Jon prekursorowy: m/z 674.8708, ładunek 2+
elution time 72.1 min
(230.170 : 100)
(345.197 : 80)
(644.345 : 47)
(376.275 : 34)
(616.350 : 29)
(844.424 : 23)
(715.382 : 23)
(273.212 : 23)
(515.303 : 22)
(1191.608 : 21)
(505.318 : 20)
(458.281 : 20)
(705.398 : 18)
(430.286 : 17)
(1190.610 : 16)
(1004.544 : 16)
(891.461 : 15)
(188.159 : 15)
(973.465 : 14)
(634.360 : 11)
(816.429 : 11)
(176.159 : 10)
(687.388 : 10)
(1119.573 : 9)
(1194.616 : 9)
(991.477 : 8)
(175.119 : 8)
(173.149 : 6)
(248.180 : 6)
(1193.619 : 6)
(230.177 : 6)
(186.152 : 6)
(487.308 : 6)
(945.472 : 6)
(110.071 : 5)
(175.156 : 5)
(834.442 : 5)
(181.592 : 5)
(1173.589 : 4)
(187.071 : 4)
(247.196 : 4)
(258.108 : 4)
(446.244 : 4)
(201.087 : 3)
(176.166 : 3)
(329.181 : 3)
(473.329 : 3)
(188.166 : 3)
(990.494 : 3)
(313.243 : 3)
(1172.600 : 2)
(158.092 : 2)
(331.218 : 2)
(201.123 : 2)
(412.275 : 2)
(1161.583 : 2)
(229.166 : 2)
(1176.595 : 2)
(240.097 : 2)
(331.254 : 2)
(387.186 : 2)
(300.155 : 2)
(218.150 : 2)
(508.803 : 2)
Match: [+229.1629]-DLGEAEEK[+229.1629]
Estimated confidence: almost certain, 99%
Chemical formula: C52[13C]8H99N11[15N]2O21
Ions assigned:
m/z 230.17: intact tag
m/z 345.20: b1
m/z 644.35: b4
m/z 376.28: y1
m/z 616.35: y3-H2O
m/z 844.42: b6
m/z 715.38: b5
m/z 515.30: b3
m/z 505.32: y2
m/z 458.28: b2
m/z 705.40: y4
m/z 430.29: a2
m/z 1004.54: y7
m/z 891.46: y6
m/z 973.47: b7
m/z 634.36: y3
m/z 816.43: y5-H2O
m/z 687.39: y4-H2O
m/z 487.31: a3
m/z 945.47: a7
m/z 834.44: y5
m/z 187.07: int(GE)
m/z 258.11: int(GEA)
m/z 201.09: int(EA)
m/z 240.10: int(GEA-H2O)
m/z 300.16: int(LGE)

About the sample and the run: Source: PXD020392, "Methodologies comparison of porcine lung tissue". The sample derives from Sus scrofa domesticus. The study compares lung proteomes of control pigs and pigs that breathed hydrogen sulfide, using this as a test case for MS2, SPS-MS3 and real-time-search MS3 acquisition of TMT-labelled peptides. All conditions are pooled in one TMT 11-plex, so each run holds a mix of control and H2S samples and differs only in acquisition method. Protein digestion was performed with trypsin. MS2 spectra: HCD, acquired on Orbitrap Fusion Lumos.